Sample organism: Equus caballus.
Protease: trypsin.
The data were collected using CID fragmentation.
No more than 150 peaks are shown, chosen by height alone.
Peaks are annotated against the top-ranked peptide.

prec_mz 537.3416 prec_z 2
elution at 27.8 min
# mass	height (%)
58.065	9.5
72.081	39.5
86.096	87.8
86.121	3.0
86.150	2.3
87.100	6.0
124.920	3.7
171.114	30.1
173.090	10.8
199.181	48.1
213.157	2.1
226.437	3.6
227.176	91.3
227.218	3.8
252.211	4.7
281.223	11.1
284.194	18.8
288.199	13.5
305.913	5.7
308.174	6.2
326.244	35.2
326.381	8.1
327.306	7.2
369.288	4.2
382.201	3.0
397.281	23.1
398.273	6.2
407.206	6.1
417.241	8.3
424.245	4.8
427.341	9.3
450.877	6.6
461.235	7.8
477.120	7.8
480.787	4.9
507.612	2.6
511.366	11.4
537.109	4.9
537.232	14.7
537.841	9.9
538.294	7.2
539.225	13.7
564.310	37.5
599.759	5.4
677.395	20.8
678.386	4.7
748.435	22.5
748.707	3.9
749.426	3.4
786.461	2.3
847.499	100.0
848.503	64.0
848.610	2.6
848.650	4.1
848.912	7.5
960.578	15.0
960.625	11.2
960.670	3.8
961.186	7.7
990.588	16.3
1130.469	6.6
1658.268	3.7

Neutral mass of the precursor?
The expression (m/z − 1.00728) × 2 evaluates to 1072.669 Da.

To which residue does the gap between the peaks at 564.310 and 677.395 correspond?
The peaks are 113.085 apart, matching leucine or isoleucine (L/I) with residue mass 113.084.

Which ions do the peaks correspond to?
y2 (288.199); y3 (417.241); y4 (564.310); y5 (677.395); y6 (748.435); y7 (847.499); y7++ (424.245); y8 (960.578); y8++ (480.787); b2 (227.176); b3 (326.244); b4 (397.281); b7 (786.461); a2 (199.181); VA internal (171.114); IV internal (213.157); IVA internal (284.194); ALFE internal (461.235); imm. V (72.081); imm. L/I (86.096); imm. L/I 13C (87.100); y7 13C (848.503)

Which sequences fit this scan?
IIVALFEIR, 0.99

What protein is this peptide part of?
Spermatogenic leucine zipper 1 (SPZ1, F6QCF7), residues 25 to 33.

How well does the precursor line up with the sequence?
The m/z calculates to 537.3395, so the error is +3.9 ppm.

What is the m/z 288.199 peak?
The annotation at m/z 288.199 is y2, which stands for the last 2 residues (IR), charge 1+.